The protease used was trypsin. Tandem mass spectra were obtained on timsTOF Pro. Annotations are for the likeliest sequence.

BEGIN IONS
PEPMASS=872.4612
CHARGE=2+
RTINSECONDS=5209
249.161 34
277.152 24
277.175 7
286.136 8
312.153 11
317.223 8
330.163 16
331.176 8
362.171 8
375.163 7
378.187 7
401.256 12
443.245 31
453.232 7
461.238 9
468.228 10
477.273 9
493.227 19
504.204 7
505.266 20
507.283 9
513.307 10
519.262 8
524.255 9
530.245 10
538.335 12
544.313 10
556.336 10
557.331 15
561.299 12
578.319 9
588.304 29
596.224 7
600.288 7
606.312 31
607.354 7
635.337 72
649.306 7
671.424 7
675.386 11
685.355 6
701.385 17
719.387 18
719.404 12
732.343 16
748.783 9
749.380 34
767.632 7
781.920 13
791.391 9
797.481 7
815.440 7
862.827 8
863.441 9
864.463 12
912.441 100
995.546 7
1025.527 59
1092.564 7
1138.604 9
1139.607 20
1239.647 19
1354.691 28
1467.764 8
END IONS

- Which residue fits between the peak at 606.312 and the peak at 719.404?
  For a gap of 113.092, the match is leucine or isoleucine (L/I), with residue mass 113.084.

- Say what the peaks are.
  y5: 635.34
y6: 749.38
y7: 912.44
y8: 1025.53
y9: 1138.60
y10: 1239.65
y11: 1354.69
y12: 1467.76
b2: 277.15
b4: 505.27
b5: 606.31
b6: 719.40
b8: 995.55
y6-NH3: 732.34
y9-NH3++: 561.30
y13-H2O++: 781.92
b5-H2O: 588.30
b6-H2O: 701.39
b9-NH3: 1092.56
a2: 249.16
a5: 578.32
LDT-H2O internal: 312.15
LDT internal: 330.16
YNP internal: 375.16
LLDT internal: 443.25
YNPE internal: 504.20

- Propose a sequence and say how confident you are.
  YLLDTLLYNPEVYK
Probability: 0.99

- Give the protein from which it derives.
  thiopurine S-methyltransferase (A0A8K9XYA0, Oncorhynchus mykiss), residues 211 to 224; it is shared, with other genes numbering 4.